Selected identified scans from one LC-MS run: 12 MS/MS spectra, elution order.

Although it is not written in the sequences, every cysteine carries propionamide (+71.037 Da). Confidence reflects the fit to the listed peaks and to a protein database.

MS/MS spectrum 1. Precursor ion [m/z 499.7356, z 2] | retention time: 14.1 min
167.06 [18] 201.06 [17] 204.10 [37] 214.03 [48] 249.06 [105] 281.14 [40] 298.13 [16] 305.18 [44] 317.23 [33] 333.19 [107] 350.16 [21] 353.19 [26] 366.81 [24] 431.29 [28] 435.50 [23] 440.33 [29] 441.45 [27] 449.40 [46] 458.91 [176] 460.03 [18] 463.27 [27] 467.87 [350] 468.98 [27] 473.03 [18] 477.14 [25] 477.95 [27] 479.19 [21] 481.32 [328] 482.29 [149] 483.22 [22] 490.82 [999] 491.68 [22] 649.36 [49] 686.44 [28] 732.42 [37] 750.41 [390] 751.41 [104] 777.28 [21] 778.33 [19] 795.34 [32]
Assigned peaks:
y2 204.10
b2 249.06
y3 317.23
b3-NH3 333.19
b3 350.16
y4 431.29
y8(2+) 449.40
prec-H2O(2+) 490.82
y6 649.36
y7-H2O 732.42
y7 750.41
y7 iso1 751.41
b7-H2O 777.28
b7 795.34
Top candidate: TM[Oxidation]TM[Oxidation]ANLGK (0.99)
Chemical formula: C39H71N11O15S2 | Calculated monoisotopic mass: 997.4573 Da | Explained intensity: 56% | Bonds covered: 6 of 8 | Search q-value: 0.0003 | Observed mass: 997.457 Da

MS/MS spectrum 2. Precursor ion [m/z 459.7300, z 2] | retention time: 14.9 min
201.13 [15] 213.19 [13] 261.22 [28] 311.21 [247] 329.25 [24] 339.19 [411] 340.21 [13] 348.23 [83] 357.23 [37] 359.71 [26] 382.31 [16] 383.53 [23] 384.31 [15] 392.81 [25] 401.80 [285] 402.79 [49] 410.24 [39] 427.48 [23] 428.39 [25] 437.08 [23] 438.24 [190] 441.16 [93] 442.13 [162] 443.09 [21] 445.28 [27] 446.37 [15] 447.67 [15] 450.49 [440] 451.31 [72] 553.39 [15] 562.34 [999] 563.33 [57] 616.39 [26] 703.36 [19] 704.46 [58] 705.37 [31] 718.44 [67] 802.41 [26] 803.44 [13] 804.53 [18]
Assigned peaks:
b2 201.13
y3 261.22
a4 329.25
b4-H2O 339.19
y4 348.23
b4 357.23
y8(2+) 359.71
a5 428.39
b5-H2O 438.24
y5-H2O 445.28
prec-H2O(2+) 450.49
y6 562.34
y6 iso1 563.33
y8 718.44
Top candidate: EAGVVDSGGK (0.90)
Chemical formula: C37H63N11O16 | Calculated monoisotopic mass: 917.4454 Da | Explained intensity: 64% | Bonds covered: 4 of 9 | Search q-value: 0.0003 | Observed mass: 917.445 Da

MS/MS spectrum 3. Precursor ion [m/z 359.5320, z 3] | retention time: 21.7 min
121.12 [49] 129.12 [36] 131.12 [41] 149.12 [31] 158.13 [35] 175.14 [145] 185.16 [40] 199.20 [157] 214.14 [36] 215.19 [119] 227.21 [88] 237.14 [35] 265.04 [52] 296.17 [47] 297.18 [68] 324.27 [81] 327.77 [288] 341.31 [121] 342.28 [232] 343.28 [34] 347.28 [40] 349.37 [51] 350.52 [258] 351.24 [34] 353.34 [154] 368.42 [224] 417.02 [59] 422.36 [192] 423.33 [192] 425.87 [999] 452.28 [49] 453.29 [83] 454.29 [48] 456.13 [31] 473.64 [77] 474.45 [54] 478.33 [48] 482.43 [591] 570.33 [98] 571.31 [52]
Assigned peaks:
y1-H2O 129.12
y3(2+) 175.14
a2 199.20
b2 227.21
b3-H2O 324.27
b3 342.28
y3 349.37
y6(2+) 368.42
y7(2+) 425.87
b4-H2O 453.29
y4 478.33
y8(2+) 482.43
Top candidate: LLDEKETTK (0.98)
Chemical formula: C46H81N11O18 | Calculated monoisotopic mass: 1075.5761 Da | Explained intensity: 54% | Bonds covered: 5 of 8 | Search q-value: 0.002 | Observed mass: 1075.574 Da

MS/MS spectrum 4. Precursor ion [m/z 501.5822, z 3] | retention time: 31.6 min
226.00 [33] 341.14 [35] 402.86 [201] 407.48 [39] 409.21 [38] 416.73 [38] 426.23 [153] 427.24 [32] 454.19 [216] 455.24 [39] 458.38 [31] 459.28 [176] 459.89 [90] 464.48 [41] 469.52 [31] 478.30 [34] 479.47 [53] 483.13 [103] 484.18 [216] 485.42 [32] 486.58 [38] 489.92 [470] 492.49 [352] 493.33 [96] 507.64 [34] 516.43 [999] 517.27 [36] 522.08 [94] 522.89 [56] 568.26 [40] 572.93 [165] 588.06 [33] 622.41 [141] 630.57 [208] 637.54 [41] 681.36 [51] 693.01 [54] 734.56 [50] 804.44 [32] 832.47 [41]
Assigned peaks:
b2-H2O 226.00
y7(2+) 402.86
b4-H2O 454.19
y8(2+) 459.28
y4-NH3 484.18
b9-H2O(2+) 492.49
y9(2+) 516.43
b5-H2O 568.26
y10(2+) 572.93
y11(2+) 630.57
b6-H2O 681.36
y7 804.44
Top candidate: ENDINLSDTEPKK (0.90)
Chemical formula: C62H103N17O26 | Calculated monoisotopic mass: 1501.7260 Da | Explained intensity: 58% | Bonds covered: 5 of 12 | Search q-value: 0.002 | Observed mass: 1501.725 Da

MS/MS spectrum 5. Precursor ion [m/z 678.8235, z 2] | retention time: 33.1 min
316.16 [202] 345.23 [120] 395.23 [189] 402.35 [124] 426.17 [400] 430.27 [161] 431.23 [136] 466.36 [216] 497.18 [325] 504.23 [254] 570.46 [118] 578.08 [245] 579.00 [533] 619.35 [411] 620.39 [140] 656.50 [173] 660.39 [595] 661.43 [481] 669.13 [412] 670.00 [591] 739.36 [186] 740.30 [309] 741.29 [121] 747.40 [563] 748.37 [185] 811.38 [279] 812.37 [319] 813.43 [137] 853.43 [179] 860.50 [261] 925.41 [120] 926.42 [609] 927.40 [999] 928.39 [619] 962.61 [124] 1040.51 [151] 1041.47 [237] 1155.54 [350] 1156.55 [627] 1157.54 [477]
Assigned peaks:
b4 426.17
y8(2+) 466.36
b5 497.18
y4 504.23
y5 619.35
y5 iso1 620.39
prec-H2O(2+) 670.00
y6 747.40
y6 iso1 748.37
b8 853.43
y7 860.50
Top candidate: [Gln->pyro-Glu]-QAQDAIKDEAER (0.90)
Chemical formula: C55H89N17O23 | Calculated monoisotopic mass: 1355.6317 Da | Explained intensity: 28% | Bonds covered: 5 of 11 | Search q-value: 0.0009 | Observed mass: 1355.632 Da

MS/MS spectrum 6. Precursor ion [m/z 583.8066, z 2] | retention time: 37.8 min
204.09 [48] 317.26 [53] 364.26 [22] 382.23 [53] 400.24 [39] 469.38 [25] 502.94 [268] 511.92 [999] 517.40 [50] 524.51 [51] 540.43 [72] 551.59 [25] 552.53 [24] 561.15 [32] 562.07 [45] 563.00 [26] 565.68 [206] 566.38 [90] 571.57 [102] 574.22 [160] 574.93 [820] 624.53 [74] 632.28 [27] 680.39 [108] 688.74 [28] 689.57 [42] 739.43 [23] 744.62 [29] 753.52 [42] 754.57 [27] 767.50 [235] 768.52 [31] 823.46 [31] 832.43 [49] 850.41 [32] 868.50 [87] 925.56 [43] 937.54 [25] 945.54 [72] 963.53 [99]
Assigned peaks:
y2 204.09
y3 317.26
b5-H2O 382.23
b5 400.24
b6-H2O 469.38
y10-H2O(2+) 502.94
y10(2+) 511.92
y5 517.40
y11(2+) 540.43
prec-H2O(2+) 574.93
b7-H2O 632.28
y6 680.39
y7 767.50
y7 iso1 768.52
b9-H2O 832.43
b9 850.41
y8 868.50
y9 925.56
b10-H2O 945.54
b10 963.53
Top candidate: SGPGTSYSIIGK (0.99)
Chemical formula: C51H83N13O18 | Calculated monoisotopic mass: 1165.5979 Da | Explained intensity: 74% | Bonds covered: 9 of 11 | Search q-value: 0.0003 | Observed mass: 1165.599 Da

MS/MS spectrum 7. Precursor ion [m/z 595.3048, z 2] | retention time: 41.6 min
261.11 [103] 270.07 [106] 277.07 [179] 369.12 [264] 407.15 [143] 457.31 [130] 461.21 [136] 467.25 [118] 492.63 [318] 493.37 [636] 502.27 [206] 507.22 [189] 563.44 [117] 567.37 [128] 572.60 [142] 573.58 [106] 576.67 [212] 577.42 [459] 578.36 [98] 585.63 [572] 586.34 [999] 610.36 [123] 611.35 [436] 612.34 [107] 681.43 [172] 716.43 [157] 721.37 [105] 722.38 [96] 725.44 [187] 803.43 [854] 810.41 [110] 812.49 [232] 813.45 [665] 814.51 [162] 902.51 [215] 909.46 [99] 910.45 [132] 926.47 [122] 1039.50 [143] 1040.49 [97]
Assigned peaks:
b3-H2O 270.07
b4-H2O 369.12
y10(2+) 502.27
prec-H2O(2+) 586.34
y7 716.43
y8 803.43
y9 902.51
Top candidate: DATVSDGGLNLK (0.90)
Chemical formula: C49H84N14O20 | Calculated monoisotopic mass: 1188.5986 Da | Explained intensity: 29% | Bonds covered: 4 of 11 | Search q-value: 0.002 | Observed mass: 1188.595 Da

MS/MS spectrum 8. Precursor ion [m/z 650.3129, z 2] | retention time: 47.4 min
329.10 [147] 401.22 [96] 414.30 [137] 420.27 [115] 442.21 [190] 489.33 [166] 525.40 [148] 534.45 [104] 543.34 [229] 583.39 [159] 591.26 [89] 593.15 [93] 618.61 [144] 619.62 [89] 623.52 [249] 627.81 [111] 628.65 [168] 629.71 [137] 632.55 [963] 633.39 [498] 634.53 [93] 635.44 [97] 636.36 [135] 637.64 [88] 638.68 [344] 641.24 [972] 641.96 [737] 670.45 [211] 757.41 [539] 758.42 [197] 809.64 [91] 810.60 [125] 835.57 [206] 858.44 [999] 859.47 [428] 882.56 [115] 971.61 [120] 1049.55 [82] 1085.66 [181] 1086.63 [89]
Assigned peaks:
b3 329.10
a4 414.30
y3 420.27
b4 442.21
b5-H2O 525.40
b5 543.34
y4 583.39
prec-H2O(2+) 641.24
y5 670.45
y6 757.41
y6 iso1 758.42
y7 858.44
y7 iso1 859.47
y8 971.61
b9-NH3 1049.55
y9 1085.66
y9 iso1 1086.63
Top candidate: VDNLTSSYWSK (0.99)
Chemical formula: C58H86N14O20 | Calculated monoisotopic mass: 1298.6143 Da | Explained intensity: 50% | Bonds covered: 7 of 10 | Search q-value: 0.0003 | Observed mass: 1298.611 Da

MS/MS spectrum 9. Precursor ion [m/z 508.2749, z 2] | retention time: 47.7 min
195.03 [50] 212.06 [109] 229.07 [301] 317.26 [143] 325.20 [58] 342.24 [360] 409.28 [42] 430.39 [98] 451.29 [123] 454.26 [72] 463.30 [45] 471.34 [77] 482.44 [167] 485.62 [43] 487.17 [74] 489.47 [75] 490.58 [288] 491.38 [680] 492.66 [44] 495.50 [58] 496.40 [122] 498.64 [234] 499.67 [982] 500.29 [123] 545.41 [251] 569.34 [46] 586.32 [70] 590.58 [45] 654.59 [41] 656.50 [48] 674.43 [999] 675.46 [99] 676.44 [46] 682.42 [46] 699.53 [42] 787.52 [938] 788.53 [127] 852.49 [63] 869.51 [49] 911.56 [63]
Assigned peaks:
b2-NH3 212.06
b2 229.07
y3 317.26
b3-NH3 325.20
b3 342.24
y4 430.39
y8(2+) 451.29
b4-NH3 454.26
b4 471.34
prec-H2O(2+) 499.67
y5 545.41
b5-NH3 569.34
b5 586.32
y6-H2O 656.50
y6 674.43
y6 iso1 675.46
b6-NH3 682.42
b6 699.53
y7 787.52
y7 iso1 788.53
b8-NH3 852.49
b8 869.51
Top candidate: NNLEDLGLK (0.99)
Chemical formula: C43H74N12O16 | Calculated monoisotopic mass: 1014.5346 Da | Explained intensity: 69% | Bonds covered: 7 of 8 | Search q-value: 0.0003 | Observed mass: 1014.535 Da

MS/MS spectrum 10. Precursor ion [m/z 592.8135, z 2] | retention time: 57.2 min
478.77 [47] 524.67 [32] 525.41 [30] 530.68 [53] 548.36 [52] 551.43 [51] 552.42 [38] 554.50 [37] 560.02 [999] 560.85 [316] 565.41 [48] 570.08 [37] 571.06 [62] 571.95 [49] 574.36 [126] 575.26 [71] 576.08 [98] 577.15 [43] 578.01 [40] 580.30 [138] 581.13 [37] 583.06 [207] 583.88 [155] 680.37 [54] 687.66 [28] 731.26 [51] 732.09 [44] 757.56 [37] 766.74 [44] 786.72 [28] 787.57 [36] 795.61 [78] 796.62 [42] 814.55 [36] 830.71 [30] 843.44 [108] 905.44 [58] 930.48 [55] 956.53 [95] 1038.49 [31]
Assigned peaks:
y5 680.37
y6 843.44
y7 956.53
b8 1038.49
Top candidate: LDIYQEYIK (0.90)
Chemical formula: C56H85N11O17 | Calculated monoisotopic mass: 1183.6125 Da | Explained intensity: 8% | Bonds covered: 4 of 8 | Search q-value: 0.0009 | Observed mass: 1183.612 Da

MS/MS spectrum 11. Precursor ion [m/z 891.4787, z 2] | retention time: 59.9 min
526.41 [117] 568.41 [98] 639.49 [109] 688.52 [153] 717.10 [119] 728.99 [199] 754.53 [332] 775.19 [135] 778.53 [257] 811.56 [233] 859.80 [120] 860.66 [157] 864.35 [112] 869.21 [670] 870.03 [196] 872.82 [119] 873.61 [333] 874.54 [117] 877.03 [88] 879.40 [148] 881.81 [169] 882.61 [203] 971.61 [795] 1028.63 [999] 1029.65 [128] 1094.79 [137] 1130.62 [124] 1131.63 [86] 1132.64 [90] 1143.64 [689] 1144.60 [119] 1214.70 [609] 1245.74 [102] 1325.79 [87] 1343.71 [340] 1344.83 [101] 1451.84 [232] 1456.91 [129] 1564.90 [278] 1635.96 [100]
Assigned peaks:
b5 568.41
b6 639.49
y6 688.52
y14(2+) 728.99
b7 754.53
y15(2+) 778.53
b8 811.56
y8 874.54
prec-H2O(2+) 882.61
y9 971.61
y10 1028.63
y10 iso1 1029.65
b11 1094.79
y11 1143.64
y11 iso1 1144.60
y12 1214.70
y13-H2O 1325.79
y13 1343.71
y13 iso1 1344.83
b14 1451.84
y14 1456.91
b15 1564.90
b16 1635.96
Top candidate: IIVIEADGPGEEDIIAK (0.99)
Chemical formula: C79H132N18O28 | Calculated monoisotopic mass: 1780.9458 Da | Explained intensity: 69% | Bonds covered: 12 of 16 | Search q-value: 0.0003 | Observed mass: 1780.943 Da

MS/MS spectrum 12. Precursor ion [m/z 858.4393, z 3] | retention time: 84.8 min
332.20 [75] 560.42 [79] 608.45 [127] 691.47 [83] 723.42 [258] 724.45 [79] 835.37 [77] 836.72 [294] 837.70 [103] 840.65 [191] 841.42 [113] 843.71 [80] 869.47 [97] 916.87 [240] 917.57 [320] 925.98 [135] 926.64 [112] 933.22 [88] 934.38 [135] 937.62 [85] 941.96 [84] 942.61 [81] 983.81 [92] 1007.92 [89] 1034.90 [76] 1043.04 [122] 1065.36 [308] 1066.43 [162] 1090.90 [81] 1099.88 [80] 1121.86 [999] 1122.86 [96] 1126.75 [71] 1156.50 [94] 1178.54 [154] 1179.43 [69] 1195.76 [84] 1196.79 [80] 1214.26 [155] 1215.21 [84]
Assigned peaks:
y3 332.20
b5 560.42
y5 608.45
b6 691.47
y6 723.42
y6 iso1 724.45
b8 835.37
y7 836.72
y7 iso1 837.70
b16(2+) 869.47
b17(2+) 925.98
y17-H2O(2+) 933.22
y8 937.62
y17(2+) 941.96
b18(2+) 983.81
y18(2+) 1007.92
y19(2+) 1043.04
b19(2+) 1065.36
y20(2+) 1099.88
b20(2+) 1121.86
y21(2+) 1156.50
b21(2+) or y10-NH3 1178.54
y10 1195.76
b22(2+) 1214.26
Top candidate: YVLIAMGSVTETIEETIDYLNAK (0.99)
Chemical formula: C115H185N25O39S | Calculated monoisotopic mass: 2572.2982 Da | Explained intensity: 66% | Bonds covered: 14 of 22 | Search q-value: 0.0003 | Observed mass: 2572.296 Da

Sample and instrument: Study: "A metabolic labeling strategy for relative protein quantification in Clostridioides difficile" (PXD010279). Species sampled: Clostridioides difficile 630. Conditions of this sample: strain: 630Δerm; material: cells; extract: cytosolic protein fraction; medium: brain heart infusion (BHI) complex medium; time: late exponential phase; internal standard: 15N-labelled cells grown on 15N-CDCM. The protein sample was treated with trypsin for digestion. Acquisition details: instrument LTQ Orbitrap Velos, fragmentation CID. Fragment masses are of low resolution, good to about 0.5 m/z.